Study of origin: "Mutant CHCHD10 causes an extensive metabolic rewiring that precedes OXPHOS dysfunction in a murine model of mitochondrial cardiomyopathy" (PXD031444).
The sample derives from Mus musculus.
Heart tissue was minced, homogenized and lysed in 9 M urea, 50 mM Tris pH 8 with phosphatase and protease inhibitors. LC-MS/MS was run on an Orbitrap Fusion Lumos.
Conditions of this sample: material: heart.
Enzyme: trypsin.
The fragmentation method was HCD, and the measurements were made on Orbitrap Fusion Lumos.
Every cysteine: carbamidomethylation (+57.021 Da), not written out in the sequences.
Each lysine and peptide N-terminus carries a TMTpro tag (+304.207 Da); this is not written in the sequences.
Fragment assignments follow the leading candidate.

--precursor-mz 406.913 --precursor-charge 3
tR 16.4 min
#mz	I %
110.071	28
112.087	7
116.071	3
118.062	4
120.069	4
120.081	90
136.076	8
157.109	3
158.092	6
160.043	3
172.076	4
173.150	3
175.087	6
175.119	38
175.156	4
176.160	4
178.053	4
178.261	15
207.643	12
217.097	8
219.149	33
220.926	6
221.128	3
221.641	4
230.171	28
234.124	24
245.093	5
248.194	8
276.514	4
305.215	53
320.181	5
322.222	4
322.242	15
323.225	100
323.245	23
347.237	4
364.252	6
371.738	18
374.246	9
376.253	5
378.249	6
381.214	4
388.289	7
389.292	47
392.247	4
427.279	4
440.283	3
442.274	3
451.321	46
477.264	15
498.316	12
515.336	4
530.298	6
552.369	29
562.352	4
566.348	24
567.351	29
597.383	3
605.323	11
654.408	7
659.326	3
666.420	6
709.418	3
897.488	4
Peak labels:
y1 175.119
y7++ 371.738
b2 477.264
b4 605.323
y1-H2O 157.109
y1-NH3 158.092
y3-NH3 427.279
y4-NH3 498.316
y5-NH3 597.383
y6-NH3 654.408
immonium R-NH3 112.087
intact tag 305.215
Leading candidate: GDAGVALRR
Assignment confidence: 90%
Modified residues: only the fixed ones; Elemental formula: C45[13C]7H92N16[15N]2O15; Explained intensity: 20%; Neutral mass: 1217.717 Da; Order not shown by the fragments: G1-D2, A3-G4, V5-R8